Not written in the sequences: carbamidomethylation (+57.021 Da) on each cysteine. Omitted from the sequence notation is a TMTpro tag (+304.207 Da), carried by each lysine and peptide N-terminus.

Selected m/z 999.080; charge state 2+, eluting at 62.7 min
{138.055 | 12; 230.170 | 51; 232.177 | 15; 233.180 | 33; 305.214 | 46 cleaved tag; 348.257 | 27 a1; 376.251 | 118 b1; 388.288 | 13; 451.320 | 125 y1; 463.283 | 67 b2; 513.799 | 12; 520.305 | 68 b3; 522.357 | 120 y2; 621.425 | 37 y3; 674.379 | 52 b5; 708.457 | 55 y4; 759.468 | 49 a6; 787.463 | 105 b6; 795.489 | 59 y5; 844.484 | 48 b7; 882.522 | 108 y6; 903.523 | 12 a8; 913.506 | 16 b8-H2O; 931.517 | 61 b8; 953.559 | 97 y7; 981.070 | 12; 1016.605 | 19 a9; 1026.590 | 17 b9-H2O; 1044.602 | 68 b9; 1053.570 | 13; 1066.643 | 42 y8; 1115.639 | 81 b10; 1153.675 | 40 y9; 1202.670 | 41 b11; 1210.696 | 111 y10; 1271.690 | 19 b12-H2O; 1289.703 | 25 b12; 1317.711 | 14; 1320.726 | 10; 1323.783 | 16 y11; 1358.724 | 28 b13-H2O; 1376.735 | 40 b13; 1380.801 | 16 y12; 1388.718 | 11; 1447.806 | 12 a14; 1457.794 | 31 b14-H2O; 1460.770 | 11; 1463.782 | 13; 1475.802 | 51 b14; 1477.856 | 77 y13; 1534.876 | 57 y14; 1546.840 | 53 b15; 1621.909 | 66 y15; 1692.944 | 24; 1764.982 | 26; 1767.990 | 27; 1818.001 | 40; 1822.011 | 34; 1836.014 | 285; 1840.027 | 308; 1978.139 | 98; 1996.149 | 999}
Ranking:
- ASGPGLGSLASSSVAK, very high, 99%
Mods: only the fixed ones | Theoretical neutral mass: 1996.1450 Da | Matched intensity: 51% | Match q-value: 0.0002 | Neutral mass: 1996.145 Da | Residues whose order the peaks leave open: none

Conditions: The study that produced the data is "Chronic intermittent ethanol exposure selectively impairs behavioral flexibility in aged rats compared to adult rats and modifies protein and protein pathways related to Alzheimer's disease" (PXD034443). Biological source: Rattus norvegicus. Sample details: material: hippocampus; time: aged (70 weeks old at start); tmt mix: ethanol gavage and water gavage rats; fraction: 11. The digestion used trypsin. Acquisition was done on Q Exactive HF.